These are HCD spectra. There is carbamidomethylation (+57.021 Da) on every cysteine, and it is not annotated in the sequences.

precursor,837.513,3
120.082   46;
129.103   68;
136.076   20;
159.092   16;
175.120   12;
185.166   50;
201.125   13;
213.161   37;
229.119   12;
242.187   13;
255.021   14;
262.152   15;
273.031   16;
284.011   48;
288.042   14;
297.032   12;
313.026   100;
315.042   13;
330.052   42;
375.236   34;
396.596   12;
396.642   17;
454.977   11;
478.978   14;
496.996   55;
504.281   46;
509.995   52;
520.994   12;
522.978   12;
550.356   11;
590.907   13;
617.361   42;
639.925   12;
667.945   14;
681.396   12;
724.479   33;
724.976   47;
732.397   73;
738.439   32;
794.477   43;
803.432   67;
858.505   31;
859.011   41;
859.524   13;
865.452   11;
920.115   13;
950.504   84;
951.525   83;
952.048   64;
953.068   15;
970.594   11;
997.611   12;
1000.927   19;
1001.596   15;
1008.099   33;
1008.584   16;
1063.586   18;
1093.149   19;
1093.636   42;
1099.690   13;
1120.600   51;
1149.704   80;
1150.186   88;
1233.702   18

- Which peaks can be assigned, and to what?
  y1 = 175.12, y2 = 262.15, y3 = 375.24, y4 = 504.28, y5 = 617.36, y6 = 732.40, y7 = 803.43, y8 = 950.50, y9 = 1063.59, y10 = 1120.60, y11 = 1233.70, y12++ = 681.40, y14++ = 794.48, y15++ = 858.51, y17++ = 1008.10, y19++ = 1093.15, y20++ = 1149.70, b2 = 213.16, b13++ = 724.48, a2 = 185.17, internal LS = 201.13, internal DI = 229.12, internal IK = 242.19, F immonium = 120.08, W immonium = 159.09, b13++ M+1 = 724.98, y15++ M+1 = 859.01

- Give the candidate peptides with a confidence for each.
  1. LVLGLLWQIIKIGLFADIELSR	99%

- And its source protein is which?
  Plastin-3 (PLS3, P13797), residues 226 to 247.

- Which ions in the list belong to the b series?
  b2 and b13.

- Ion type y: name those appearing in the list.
  y1, y2, y3, y4, y5, y6, y7, y8, y9, y10, y11, y12, y14, y15, y17, y19 and y20.

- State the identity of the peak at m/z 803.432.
  At m/z 803.432: y7, corresponding to the last 7 residues (ADIELSR), charge 1+.